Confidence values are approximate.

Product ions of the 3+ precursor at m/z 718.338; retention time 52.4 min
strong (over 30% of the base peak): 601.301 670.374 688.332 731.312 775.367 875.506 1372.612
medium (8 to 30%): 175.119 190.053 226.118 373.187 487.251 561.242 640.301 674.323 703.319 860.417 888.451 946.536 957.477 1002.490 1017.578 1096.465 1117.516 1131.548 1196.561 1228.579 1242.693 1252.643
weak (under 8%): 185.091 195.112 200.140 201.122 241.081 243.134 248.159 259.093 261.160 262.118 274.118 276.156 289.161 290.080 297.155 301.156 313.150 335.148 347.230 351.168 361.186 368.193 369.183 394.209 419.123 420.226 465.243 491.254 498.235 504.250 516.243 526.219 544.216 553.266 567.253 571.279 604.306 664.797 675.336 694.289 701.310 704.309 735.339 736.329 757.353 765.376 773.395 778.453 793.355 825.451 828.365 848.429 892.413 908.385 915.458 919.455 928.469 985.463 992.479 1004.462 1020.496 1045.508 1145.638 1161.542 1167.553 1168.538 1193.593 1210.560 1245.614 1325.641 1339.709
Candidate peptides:
  (+42.01)-M(+15.99)DKFNVDKDNISSPSQGGR	near certain
Modifications: acetylation on the N-terminus and oxidation on M1
Matched intensity: 32%
Protein: Uncharacterized protein (g.27099, A0A1B6FKQ1)
Protein positions: 1-19
Order not fixed by the main ion series: D2-N5, S15-Q16
What each peak is: {"y1+": 175.119, "b1+": 190.053, "b2-CH4SO+": 241.081, "y3+": 289.161, "y6++": 301.156, "internal PSQ": 313.150, "internal FNV": 361.186, "y5+": 504.250, "b4-CH4SO+": 516.243, "b9-H2O++": 567.253, "y6+": 601.301, "y7+": 688.332, "b5+": 694.289, "y8-H2O+": 757.353, "y8+": 775.367, "b6+": 793.355, "y9+": 888.451, "b7+": 908.385, "y10-NH3+": 985.463, "y10+": 1002.490, "y11+": 1117.516, "y12-NH3+": 1228.579, "y12+": 1245.614}

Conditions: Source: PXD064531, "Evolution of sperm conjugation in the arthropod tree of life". Sample details: organism: Cuerna striata; material: spermatostyles (pooled from several males); extract: SDS-PAGE gel slice, in-gel tryptic digest; fraction: gel slice 2. Proteolytic enzyme: trypsin. The instrument was Orbitrap Fusion Lumos.